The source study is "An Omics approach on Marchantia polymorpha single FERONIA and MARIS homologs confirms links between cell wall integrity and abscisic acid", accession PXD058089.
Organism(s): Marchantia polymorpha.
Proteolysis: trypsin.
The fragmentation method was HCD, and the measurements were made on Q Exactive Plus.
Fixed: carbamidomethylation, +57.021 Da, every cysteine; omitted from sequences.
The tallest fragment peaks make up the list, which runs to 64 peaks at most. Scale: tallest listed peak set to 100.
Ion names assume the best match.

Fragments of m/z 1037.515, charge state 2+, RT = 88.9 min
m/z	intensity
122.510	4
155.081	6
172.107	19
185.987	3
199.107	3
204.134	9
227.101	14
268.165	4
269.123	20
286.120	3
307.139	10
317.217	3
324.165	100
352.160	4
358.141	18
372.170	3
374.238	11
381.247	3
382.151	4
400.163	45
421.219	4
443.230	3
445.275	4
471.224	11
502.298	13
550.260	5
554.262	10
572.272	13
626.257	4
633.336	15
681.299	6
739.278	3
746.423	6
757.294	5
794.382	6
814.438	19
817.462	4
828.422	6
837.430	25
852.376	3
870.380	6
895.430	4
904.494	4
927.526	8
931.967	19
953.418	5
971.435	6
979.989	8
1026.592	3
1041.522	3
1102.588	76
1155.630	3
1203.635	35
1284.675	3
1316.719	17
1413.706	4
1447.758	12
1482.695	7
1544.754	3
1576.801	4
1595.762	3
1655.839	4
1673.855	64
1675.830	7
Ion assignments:
ion	m/z
GP internal	155.081
TP internal	199.107
y2	204.134
PE internal	227.101
b4	269.123
PGM internal	286.120
y3	317.217
MPE internal	358.141
a5	372.170
y4	374.238
b5-H2O	382.151
b5	400.163
MLTP internal	443.230
y5	445.275
PEML internal	471.224
y6	502.298
PEMLT internal	572.272
b7	626.257
y7	633.336
y8	746.423
b8	757.294
y9	817.462
y17-H2O^2	828.422
y17^2	837.430
b9-H2O	852.376
b9	870.380
y10	904.494
b10-H2O	953.418
b10	971.435
y20^2	979.989
y12	1102.588
y13	1203.635
y14	1316.719
y15	1447.758
y16	1576.801
y17-H2O	1655.839
y17	1673.855
Shortlist:
  GGPGMPEMLTPTSAIMGAGLGK with an M+1 precursor | 90%
PTMs: none; Elemental formula: C88H149N23O28S3; Calculated monoisotopic mass: 2072.0105 Da; Share of listed intensity explained: 64%; Bonds covered: 17 of 21; Order not shown by the fragments: P3-G4, P11-T12, G21-K22